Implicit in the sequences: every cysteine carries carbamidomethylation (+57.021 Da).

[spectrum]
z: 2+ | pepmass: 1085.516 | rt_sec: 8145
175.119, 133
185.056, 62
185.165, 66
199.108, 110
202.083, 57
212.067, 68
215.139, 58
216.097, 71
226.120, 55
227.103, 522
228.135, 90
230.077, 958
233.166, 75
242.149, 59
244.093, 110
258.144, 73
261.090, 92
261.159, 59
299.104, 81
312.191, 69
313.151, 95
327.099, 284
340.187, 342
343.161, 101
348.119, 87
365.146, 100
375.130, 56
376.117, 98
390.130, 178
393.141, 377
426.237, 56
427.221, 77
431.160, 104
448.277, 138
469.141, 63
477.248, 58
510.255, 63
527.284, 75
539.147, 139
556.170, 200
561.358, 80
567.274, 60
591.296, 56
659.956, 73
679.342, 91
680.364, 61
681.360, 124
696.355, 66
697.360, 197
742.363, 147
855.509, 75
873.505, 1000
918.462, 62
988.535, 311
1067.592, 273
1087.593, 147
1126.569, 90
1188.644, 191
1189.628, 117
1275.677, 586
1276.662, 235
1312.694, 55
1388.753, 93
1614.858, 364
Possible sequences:
1) DNYM[Dioxidation]PEISTVDPSQLTSIK, 90%
Modifications: dioxidation on M4 | Elemental formula: C92H148N22O36S | Theoretical neutral mass: 2169.0147 Da | Bonds covered: 11 of 18 | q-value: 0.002 | Organism: Caenorhabditis elegans | Measured neutral mass: 2169.017 Da
Fragment annotation: 873.51 = y(8) | 230.08 = b(2) | 1275.68 = y(12) | 227.10 = internal PE | 393.14 = b(3) | 1614.86 = y(15) | 340.19 = internal PEI | 988.54 = y(9) | 327.10 = internal YM[Dioxidation] | 556.17 = b(4) | 1188.64 = y(11) | 390.13 = internal M[Dioxidation]PE | 1087.59 = y(10) | 539.15 = b(4)-NH3 | 448.28 = y(4) | 199.11 = internal PE-CO | 365.15 = a(3) | 376.12 = b(3)-NH3 | 313.15 = internal PSQ | 1388.75 = y(13) | 261.09 = internal M[Dioxidation]P | 299.10 = internal YM[Dioxidation]-CO | 561.36 = y(5) | 427.22 = internal PEIS | 527.28 = internal PSQLT | 216.10 = internal SQ | 212.07 = b(2)-H2O | 242.15 = internal QL | 215.14 = internal LT | 202.08 = a(2) | 426.24 = internal PSQL | 375.13 = b(3)-H2O

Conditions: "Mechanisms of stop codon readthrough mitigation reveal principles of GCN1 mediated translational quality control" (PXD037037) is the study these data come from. The study's record names Caenorhabditis elegans and Homo sapiens. Digestion of the proteins employed trypsin. Instrument = Q Exactive HF; fragmentation = HCD.